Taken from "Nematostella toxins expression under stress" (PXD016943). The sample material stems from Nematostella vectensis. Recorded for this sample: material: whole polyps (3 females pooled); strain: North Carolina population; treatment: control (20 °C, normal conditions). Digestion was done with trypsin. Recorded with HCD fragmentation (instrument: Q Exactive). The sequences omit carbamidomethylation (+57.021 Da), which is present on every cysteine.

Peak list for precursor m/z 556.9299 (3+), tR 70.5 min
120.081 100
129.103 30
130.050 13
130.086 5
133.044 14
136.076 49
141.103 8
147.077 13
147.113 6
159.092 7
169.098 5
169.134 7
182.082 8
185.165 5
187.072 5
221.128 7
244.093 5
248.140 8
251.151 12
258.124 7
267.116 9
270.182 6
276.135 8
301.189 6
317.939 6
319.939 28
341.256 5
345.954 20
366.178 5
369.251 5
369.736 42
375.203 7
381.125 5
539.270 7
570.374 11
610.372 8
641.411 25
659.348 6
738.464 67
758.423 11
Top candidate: YGCCADGFPALRPGK
Est. probability: 90%
PTMs: only the fixed ones | Elemental formula: C72H109N21O21S2 | Monoisotopic mass: 1667.7548 Da | Precursor error: +7.8 ppm | Intensity explained: 64% | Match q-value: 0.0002 | Measured neutral mass: 1667.768 Da | Order not shown by the fragments: Y1-C3, C4-F8, L11-R12, P13-G14
Assignments:
120.081 100 imm F
129.103 30 y1-H2O
130.050 13 ?
130.086 5 y1-NH3
133.044 14 imm C(cam)
136.076 49 imm Y
141.103 8 internal-PA-CO
147.077 13 ?
147.113 6 y1
159.092 7 ?
169.098 5 internal-PA
169.134 7 ?
182.082 8 ?
185.165 5 ?
187.072 5 internal-AD
221.128 7 ?
244.093 5 internal-ADG
248.140 8 ?
251.151 12 ?
258.124 7 ?
267.116 9 ?
270.182 6 ?
276.135 8 ?
301.189 6 y3
317.939 6 ?
319.939 28 ?
341.256 5 ?
345.954 20 ?
366.178 5 ?
369.251 5 ?
369.736 42 y7++
375.203 7 ?
381.125 5 b3
539.270 7 ?
570.374 11 y5
610.372 8 ?
641.411 25 y6
659.348 6 ?
738.464 67 y7
758.423 11 ?